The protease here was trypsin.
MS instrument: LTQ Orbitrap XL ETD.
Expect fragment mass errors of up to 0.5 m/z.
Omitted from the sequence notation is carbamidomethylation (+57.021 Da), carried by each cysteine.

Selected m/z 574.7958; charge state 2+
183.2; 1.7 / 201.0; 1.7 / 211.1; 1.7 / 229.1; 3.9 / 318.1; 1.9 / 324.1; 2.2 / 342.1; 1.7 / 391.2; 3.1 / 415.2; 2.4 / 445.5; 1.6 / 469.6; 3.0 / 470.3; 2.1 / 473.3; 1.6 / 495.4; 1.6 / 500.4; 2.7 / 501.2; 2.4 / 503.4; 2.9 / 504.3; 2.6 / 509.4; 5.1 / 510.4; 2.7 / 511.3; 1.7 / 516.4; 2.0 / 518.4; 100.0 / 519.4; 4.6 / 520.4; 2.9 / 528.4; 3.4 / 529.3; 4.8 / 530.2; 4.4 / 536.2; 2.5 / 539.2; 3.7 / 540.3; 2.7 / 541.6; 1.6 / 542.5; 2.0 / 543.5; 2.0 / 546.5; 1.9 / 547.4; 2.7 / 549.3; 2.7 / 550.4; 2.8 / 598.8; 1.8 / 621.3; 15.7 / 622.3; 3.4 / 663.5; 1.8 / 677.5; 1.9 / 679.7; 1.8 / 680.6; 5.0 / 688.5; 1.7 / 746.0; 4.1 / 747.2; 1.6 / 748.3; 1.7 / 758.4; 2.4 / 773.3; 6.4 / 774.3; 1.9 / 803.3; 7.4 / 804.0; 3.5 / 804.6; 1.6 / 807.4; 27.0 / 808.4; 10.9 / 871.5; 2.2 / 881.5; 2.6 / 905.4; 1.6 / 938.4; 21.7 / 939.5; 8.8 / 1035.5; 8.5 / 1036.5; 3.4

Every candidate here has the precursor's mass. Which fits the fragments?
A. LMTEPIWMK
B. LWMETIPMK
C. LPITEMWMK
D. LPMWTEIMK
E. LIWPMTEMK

Answer D: LPMWTEIMK. Matched b and y ions by option: 4 for A, 4 for B, 7 for C, 13 for D and 4 for E.

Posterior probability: 99%
What each peak is:
391.2	y3
621.3	y5
807.4	y6
938.4	y7
1035.5	y8
518.4	y8++
528.4	b4
758.4	b6
871.5	b7
324.1	b3-H2O
622.3	y5 iso1
808.4	y6 iso1
939.5	y7 iso1
1036.5	y8 iso1